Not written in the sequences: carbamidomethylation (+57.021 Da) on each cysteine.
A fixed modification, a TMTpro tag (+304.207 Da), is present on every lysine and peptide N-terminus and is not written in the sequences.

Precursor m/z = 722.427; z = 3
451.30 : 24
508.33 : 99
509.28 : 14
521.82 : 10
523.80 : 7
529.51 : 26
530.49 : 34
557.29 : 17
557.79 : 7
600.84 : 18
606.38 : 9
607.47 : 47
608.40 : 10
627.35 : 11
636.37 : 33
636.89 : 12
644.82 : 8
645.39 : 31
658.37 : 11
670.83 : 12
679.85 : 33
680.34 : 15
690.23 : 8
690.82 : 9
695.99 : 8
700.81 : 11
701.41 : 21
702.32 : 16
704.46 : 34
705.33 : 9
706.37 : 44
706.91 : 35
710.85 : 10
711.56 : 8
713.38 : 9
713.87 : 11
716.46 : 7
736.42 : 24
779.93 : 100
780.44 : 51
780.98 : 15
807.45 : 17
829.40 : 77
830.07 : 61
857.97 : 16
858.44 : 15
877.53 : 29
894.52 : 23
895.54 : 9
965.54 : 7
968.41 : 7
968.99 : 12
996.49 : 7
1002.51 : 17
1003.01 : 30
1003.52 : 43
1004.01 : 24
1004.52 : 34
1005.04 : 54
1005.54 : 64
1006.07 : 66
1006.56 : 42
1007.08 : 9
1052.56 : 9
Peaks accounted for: y1 at 451.30, y2 at 508.33, y3 at 607.47, y4 at 736.42, y5 at 807.45, y6 at 894.52, y7 at 965.54, y8 at 1052.56, b4 2+ at 521.82, b5 2+ at 557.29, b6 2+ at 600.84, b10 2+ at 779.93, b11 2+ at 829.40, b12 2+ at 857.97, b8 2+ or y11 2+ at 679.85, b3-H2O or y6-NH3 at 877.53, precursor-H2O 3+ at 716.46, y2 isotope at 509.28, y3 isotope at 608.40
Rank 1: KASFASASAEVGK
Probability correct: 99%
Molecular formula: C78[13C]21H164N18[15N]6O28
Calculated monoisotopic mass: 2164.2674 Da
Backbone bonds with an ion: 9 of 12
From protein: Ribosomal RNA-processing protein 8 (RRP8, O43159)
Position in protein: 78-90
Precursor neutral mass: 2164.259 Da

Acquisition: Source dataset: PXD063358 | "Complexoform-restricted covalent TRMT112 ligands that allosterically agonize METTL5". Origin (species): Homo sapiens. Sample conditions: strain: Ramos; material: cells; extract: streptavidin enrichment of probe-labelled proteins (protein-directed ABPP); method: TMT multiplex, MS3, Orbitrap; multiplexed conditions: DMSO or competitors FWG-1A, FWG-1B, FWG-2A, FWG-2B (50 µM, 3 h) followed by alkyne probes FWG-3A, FWG-3B, FWG-4A, FWG-4B (10 µM, 1 h); fraction: 09. Digestion: trypsin. Dissociation method: CID. MS2 resolution: low (0.5 m/z tolerance).